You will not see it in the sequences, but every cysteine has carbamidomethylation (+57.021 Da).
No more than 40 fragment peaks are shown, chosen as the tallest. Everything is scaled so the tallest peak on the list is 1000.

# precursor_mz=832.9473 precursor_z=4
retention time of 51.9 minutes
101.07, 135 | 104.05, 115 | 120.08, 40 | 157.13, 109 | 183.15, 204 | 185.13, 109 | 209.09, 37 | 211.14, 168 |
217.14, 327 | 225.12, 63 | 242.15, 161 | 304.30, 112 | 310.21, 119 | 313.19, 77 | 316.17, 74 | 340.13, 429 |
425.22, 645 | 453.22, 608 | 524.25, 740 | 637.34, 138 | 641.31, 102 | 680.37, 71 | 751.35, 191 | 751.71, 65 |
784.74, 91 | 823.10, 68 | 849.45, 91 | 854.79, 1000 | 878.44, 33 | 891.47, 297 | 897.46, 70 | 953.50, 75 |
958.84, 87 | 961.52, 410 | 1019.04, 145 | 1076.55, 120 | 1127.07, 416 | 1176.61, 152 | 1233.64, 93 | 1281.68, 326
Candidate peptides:
#1 PPM(ox)IALQPLVTDDPTQVHHHQEVILVQTR: 90%
Calculated monoisotopic mass: 3327.7398 Da
Share of listed intensity explained: 42%
Backbone bonds with an ion: 9 of 28
Source protein: Transcriptional repressor protein YY1 (YY1, P25490)
Location: 81-109
Neutral mass: 3327.760 Da
Fragment assignments:
Q immonium	101.07
M immonium	104.05
int(PLV)	310.21
int(ALQ)	313.19
int(PLVTDD)	641.31
y11^2	680.37
y19^3	751.71
y20^3	784.74
y22^3	854.79
y23^3	897.46
y25^3	958.84
y16^2	961.52
y17^2	1019.04
y18^2	1076.55
y19^2	1127.07
y20^2	1176.61
y22^2	1281.68

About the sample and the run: Species of origin: Homo sapiens. Recorded for this sample: strain: U2OS; material: cells; method: Q Exactive HF; fraction: F5. The peptide ions were fragmented by HCD.